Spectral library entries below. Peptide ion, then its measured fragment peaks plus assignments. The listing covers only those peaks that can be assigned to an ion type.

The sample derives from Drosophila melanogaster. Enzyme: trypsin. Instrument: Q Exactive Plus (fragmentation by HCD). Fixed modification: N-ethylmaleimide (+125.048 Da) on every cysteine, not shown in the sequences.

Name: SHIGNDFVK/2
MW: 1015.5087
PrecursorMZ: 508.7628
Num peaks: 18
72.082 39 immonium V
84.081 41 immonium K-NH3
86.097 96 immonium L/I
87.056 8 immonium N
110.072 46 immonium H
120.081 14 immonium F
129.103 100 y1-H2O
130.087 22 y1-NH3
147.113 38 y1
197.104 6 a2
225.098 57 b2
246.181 7 y2
338.182 13 b3
465.247 22 y8++
624.274 7 b6
679.344 20 y6
771.341 6 b7
792.426 25 y7
Certainty: near certain, 99%

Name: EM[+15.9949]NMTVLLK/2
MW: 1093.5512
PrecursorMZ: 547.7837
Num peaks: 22
84.045 14 immonium E-H2O
84.081 23 immonium K-NH3
86.097 100 immonium L/I
87.056 4 immonium N
102.055 10 a1
104.053 3 immonium M
129.103 29 y1-H2O
130.087 9 y1-NH3
147.113 19 y1
173.129 4 int TV-CO
199.181 12 int LL-CO
201.124 7 int TV
213.087 4 b2-CH4SO
227.176 4 int LL
259.075 9 b2-H2O
260.197 9 y2
373.118 12 b3-H2O
373.281 8 y3
472.349 3 y4
573.398 9 y5
704.437 3 y6
818.481 11 y7
Certainty: near certain, 99%

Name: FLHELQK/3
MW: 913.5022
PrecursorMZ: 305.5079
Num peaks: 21
84.045 6 immonium E-H2O
84.081 20 immonium K-NH3
86.097 29 immonium L/I
101.071 4 immonium Q
102.055 4 immonium E
110.072 8 immonium H
120.081 100 immonium F
129.102 19 y1-H2O
130.087 7 y1-NH3
147.113 12 y1
233.165 2 a2
257.161 3 y2-H2O
258.144 3 y2-NH3
275.171 3 y2
327.682 22 y5++
380.193 3 int LHE
384.224 22 y6++
388.256 3 y3
499.289 3 y4-H2O
517.299 7 y4
654.357 4 y5
Certainty: near certain, 99%